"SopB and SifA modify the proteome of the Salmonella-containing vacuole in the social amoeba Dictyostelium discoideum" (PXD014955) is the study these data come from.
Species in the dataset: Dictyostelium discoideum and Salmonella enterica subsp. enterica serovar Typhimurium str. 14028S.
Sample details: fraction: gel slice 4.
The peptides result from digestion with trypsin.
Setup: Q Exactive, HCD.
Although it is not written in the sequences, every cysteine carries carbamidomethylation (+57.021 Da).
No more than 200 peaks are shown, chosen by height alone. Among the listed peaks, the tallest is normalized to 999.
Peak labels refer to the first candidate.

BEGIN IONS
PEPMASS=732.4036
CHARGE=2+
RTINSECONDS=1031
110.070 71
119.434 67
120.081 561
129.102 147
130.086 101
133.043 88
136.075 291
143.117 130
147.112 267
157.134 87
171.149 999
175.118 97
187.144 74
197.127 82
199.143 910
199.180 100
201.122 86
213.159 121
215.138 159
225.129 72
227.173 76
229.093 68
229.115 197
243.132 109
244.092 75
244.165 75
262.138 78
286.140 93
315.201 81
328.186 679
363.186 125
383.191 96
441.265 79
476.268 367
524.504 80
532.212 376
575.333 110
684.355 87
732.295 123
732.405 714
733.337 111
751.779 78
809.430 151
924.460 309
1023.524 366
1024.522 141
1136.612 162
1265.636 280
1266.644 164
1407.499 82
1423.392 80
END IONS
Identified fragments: 147.112 is y1 +K, 262.138 is y2 +D, 363.186 is y3 +T, 476.268 is y4 +L, 575.333 is y5 +V, 809.430 is y7 +AY, 924.460 is y8 +N[+0.9840], 1023.524 is y9 +V, 1136.612 is y10 +I, 1265.636 is y11 +E, 199.143 is b2 +VV, 328.186 is b3 +E, 441.265 is b4 +I, 129.102 is y1-H2O, 130.086 is y1-NH3, 171.149 is a2, 187.144 is internal LT-CO, 197.127 is internal LT-H2O, 201.122 is internal VE-CO, 213.159 is internal IV, 215.138 is internal LT, 229.115 is internal VE, 243.132 is internal EI, 286.140 is internal VN[+0.9840]A, 136.075 is imm Y, 1024.522 is y9 M+1, 1266.644 is y11 M+1
Best hit: VVEIVN[+0.9840]AYVLTDK
Reliability: 0.99
Modified residues: deamidation on N6
Elemental formula: C67H110N14O22
Theoretical neutral mass: 1462.7919 Da
Error: +0.5 ppm
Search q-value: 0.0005
Species: Dictyostelium discoideum
Neutral mass: 1462.793 Da